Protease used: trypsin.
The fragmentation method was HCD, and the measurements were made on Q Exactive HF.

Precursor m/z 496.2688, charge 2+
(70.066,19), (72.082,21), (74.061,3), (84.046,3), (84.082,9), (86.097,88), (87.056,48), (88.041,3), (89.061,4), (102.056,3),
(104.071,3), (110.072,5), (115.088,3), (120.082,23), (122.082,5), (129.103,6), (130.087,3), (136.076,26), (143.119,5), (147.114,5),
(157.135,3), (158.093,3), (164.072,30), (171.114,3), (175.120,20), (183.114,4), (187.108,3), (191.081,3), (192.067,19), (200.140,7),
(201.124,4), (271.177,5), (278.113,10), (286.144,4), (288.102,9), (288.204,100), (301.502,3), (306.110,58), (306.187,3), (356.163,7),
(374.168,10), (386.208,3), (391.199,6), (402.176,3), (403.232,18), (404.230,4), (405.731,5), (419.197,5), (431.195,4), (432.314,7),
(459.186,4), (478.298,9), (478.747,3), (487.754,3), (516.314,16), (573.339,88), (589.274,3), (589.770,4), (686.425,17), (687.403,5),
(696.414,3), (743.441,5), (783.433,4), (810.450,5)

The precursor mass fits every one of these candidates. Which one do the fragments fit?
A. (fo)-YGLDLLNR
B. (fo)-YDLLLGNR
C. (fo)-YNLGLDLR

(fo)-YNLGLDLR, listed as C.

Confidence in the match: 90%
Fragment matches:
* 288.204 = y2+
* 86.097 = L/I immonium
* 573.339 = y5+
* 306.110 = b2+
* 87.056 = N immonium
* 164.072 = a1+
* 136.076 = Y immonium
* 175.120 = y1+
* 192.067 = b1+
* 403.232 = y3+
* 686.425 = y6+
* 516.314 = y4+
* 278.113 = a2+
* 288.102 = b2-H2O+
* 391.199 = a3+
* 143.119 = int(LG-CO)
* 419.197 = b3+
* 271.177 = y2-NH3+
* 459.186 = b4-NH3+
* 286.144 = int(GLD)
* 783.433 = y7-NH3+
* 487.754 = precursor-NH3++
* 171.114 = int(LG)
* 88.041 = D immonium
* 158.093 = y1-NH3+
* 386.208 = y3-NH3+